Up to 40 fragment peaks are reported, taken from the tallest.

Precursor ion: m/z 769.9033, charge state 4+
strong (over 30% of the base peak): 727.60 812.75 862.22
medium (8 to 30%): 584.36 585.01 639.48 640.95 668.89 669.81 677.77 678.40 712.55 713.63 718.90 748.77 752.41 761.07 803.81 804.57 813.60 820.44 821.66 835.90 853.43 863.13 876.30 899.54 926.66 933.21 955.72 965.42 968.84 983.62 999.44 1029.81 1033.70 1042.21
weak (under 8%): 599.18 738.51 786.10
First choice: HYLYDQYDQQVGANTIIKPGLQASVVR
Posterior probability: 90%
Modifications: none; Chemical formula: C138H214N38O42; Monoisotopic mass: 3075.5778 Da; Precursor error: +2.0 ppm; Matched intensity: 43%; Observed mass: 3075.584 Da
Fragment matches: 727.60: b11(2+); 748.77: y14(2+); 812.75: y16(2+); 820.44: b6; 862.22: y17(2+); 926.66: y9; 955.72: b16(2+); 983.62: b7

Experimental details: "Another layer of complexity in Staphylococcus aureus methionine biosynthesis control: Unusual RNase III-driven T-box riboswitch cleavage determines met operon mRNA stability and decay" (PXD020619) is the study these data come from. Sampled organism(s): Staphylococcus aureus subsp. aureus str. Newman. The study examines how a T-box riboswitch and RNase III/RNase J-mediated RNA decay control the methionine biosynthesis operon metICFE-mdh in Staphylococcus aureus. For proteomics, bacteria grown in chemically defined medium without methionine were given methionine and sampled over time, both for label-free protein quantification and for protein half-life determination by a SILAC-style heavy/light arginine and lysine medium switch. Proteins were proteolysed with trypsin. Fragmented by CID. Fragment tolerance: 0.5 m/z.